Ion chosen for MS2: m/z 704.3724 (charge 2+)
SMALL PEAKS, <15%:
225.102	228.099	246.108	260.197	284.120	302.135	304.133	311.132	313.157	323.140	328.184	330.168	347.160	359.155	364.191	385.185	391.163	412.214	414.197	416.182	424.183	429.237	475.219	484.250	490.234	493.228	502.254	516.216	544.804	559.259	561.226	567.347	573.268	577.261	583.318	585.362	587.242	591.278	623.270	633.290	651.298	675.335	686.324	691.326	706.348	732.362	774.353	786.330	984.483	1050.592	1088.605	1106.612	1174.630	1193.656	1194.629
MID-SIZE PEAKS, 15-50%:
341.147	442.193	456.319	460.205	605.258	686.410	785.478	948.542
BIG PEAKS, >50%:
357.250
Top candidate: [Acetyl]-ATSGTYVTEVPLK (confidence 0.99)
Mods: acetylation on the N-terminus
Calculated mass: 1406.7293 Da
Precursor mass error: +0.7 ppm
Matched intensity: 64%
Bonds covered: 9 of 12
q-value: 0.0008
Observed mass: 1406.730 Da
Residues whose order the peaks leave open: A1-S3, L12-K13
Peak assignments:
260.197: y2
357.250: y3
456.319: y4
585.362: y5
686.410: y6
785.478: y7
948.542: y8
1106.612: y10
302.135: b3
359.155: b4
460.205: b5
623.270: b6
567.347: y5-H2O
1088.605: y10-H2O
544.804: y10-H2O++
341.147: b4-H2O
442.193: b5-H2O
605.258: b6-H2O
228.099: internal-TSG-H2O
246.108: internal-TSG
330.168: internal-VTE
429.237: internal-VTEV
493.228: internal-YVTE

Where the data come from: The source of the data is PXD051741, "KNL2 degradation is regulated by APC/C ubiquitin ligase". The specimen is from Arabidopsis thaliana. Experimental condition: extract: IgG bead affinity purification, in-gel tryptic digest. Proteolysis: trypsin. Acquisition was done on maXis.